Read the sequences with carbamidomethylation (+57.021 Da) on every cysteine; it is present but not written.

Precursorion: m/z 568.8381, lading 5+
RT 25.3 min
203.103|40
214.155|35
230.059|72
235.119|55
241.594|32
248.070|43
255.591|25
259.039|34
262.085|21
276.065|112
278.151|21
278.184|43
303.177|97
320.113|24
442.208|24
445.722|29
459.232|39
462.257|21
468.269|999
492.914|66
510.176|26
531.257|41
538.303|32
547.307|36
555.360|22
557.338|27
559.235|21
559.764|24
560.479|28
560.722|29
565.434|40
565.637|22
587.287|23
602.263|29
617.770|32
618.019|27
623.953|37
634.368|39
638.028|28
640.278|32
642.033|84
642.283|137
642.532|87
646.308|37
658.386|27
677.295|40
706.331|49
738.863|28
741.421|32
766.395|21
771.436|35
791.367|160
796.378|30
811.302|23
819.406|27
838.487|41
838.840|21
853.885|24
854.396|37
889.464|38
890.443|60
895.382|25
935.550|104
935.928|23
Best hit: CDPHEATCYDDGKTYHVGEQW[Oxidation]QK
Certainty: moderate, 70%
Alternatives: none found
Measured neutral mass: 2839.154 Da
Explained peaks:
- a2, 248.070
- b4^2, 255.591
- b2, 276.065
- b5^2, 320.113
- y7^2, 445.722
- y3-18, 459.232
- y12^3, 492.914
- b4, 510.176
- y13^3, 531.257
- p-17^5, 565.434
- p-17^5 13C, 565.637
- y15^3, 623.953
- y10^2, 646.308
- y16^3, 677.295
- y12^2, 738.863
- y6, 791.367
- y13^2, 796.378
- b7, 811.302
- y14^2, 853.885
- y7, 890.443

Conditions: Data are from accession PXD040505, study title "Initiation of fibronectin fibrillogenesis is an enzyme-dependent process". Biological source: Homo sapiens. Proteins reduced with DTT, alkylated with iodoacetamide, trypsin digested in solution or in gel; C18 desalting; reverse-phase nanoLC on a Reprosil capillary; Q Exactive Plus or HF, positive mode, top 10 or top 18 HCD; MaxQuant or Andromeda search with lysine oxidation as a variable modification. Cleavage enzyme: trypsin. Fragmented using HCD.